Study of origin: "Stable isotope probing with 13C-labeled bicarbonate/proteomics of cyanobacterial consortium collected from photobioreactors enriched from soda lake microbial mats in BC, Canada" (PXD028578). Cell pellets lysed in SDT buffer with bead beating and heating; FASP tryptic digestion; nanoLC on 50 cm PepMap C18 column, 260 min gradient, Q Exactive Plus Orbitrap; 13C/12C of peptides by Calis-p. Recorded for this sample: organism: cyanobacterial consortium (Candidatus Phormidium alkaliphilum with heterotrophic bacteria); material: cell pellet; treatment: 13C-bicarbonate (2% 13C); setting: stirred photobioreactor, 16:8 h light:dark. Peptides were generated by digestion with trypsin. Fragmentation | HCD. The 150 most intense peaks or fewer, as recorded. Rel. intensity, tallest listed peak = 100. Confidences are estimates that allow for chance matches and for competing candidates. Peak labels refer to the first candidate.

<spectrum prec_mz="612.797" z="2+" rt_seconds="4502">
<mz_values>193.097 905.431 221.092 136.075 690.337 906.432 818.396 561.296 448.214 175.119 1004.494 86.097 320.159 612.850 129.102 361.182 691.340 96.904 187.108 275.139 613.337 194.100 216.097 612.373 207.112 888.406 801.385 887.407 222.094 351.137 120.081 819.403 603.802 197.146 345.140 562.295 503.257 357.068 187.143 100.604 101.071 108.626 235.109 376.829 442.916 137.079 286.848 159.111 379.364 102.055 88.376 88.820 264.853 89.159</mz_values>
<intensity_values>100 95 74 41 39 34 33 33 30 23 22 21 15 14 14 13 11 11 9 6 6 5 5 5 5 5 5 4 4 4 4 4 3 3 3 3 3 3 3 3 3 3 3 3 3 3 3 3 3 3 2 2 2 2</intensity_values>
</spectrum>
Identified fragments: 86.10 [imm L/I] | 101.07 [imm Q] | 102.06 [imm E] | 136.08 [imm Y] | 137.08 [imm Y isotope] | 159.11 [internal VS-28] | 175.12 [y1] | 187.11 [internal VS] | 193.10 [a2] | 194.10 [a2 isotope] | 216.10 [internal SQ] | 221.09 [b2] | 222.09 [b2 isotope] | 320.16 [b3] | 345.14 [internal SQE] | 361.18 [y3] | 448.21 [y4] | 561.30 [y5] | 562.30 [y5 isotope] | 690.34 [y6] | 691.34 [y6 isotope] | 818.40 [y7] | 819.40 [y7 isotope] | 887.41 [y8-18] | 888.41 [y8-17] | 905.43 [y8] | 906.43 [y8 isotope] | 1004.49 [y9]
Assignment: GYVSQELSGER
Match confidence: 99%
Mods: none | Chemical formula: C51H81N15O20 | Neutral mass: 1223.579 Da | Stretches of unproven order: G1-Y2, G9-E10